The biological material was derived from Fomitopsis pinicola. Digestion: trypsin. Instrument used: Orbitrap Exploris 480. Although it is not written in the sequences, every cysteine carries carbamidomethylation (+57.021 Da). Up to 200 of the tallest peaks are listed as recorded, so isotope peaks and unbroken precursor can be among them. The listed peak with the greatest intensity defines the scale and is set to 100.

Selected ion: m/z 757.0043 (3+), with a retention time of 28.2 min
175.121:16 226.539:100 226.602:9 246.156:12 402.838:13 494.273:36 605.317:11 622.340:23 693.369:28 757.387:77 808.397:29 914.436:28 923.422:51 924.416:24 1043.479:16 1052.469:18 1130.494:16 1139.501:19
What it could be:
  AGTNIRGEDESSEDDAQTFAR [99%]
PTMs: none; Elemental formula: C90H141N29O40; Calculated mass: 2267.9891 Da; Matched intensity: 48%; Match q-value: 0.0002; Protein match: DNA replication licensing factor MCM6 (FOMPIDRAFT_149360, S8FBV0); Residues the ladder does not order: A1-D9, A16-Q17, T18-F19
Interpreted peaks:
175.121 y1
246.156 y2
494.273 y4
693.369 y6
808.397 y7
914.436 b9
923.422 y8
1043.479 b10
1052.469 y9
1139.501 y10